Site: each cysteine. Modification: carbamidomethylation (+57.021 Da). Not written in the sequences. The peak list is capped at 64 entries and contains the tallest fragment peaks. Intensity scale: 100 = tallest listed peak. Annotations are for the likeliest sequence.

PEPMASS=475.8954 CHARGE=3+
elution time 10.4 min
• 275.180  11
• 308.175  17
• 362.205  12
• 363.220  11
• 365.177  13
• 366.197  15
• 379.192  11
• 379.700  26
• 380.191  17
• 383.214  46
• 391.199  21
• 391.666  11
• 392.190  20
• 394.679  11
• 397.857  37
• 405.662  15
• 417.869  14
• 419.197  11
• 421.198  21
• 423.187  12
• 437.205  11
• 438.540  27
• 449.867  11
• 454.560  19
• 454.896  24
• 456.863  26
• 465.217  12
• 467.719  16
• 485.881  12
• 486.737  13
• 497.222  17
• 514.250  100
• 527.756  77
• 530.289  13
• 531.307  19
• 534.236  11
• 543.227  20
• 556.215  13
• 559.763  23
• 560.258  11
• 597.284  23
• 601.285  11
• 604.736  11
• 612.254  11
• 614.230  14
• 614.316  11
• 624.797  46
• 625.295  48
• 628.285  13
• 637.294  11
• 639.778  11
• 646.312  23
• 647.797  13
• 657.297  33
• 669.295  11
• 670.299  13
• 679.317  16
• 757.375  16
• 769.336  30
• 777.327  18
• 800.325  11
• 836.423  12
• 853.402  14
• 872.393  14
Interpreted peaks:
383.214: y(3) +HAR
514.250: y(4) +M
757.375: y(6) +DK
379.192: y(6)^2
872.393: y(7) +D
559.763: y(9)^2 +M(ox)V
628.285: y(10)^2 +H
308.175: b(3) +LGH
669.295: b(6) +M(ox)VD
497.222: y(4)-NH3
527.756: y(9)-CH4SO^2
647.797: y(11)-H2O^2
454.560: parent-CH4SO^3
454.896: parent-CH4SO^3 isotope
Leading candidate: LGHM(ox)VDDKMHAR (99%)
Mods: oxidation on M4; Chemical formula: C58H96N20O18S2; Mass error: -0.6 ppm; Intensity explained: 32%; Bonds covered: 6 of 11; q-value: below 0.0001; Measured neutral mass: 1424.664 Da; Order not fixed by the main ion series: L1-G2, M4-V5, D7-K8, H10-R12

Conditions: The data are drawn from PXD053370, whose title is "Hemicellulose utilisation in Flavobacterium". Organism of origin: Flavobacterium sp. F52. Conditions of this sample: strain: DSM2064 (UW101); material: whole cells; medium: minimal A medium with glucose. The protein sample was treated with trypsin for digestion. Instrument used: Orbitrap Fusion.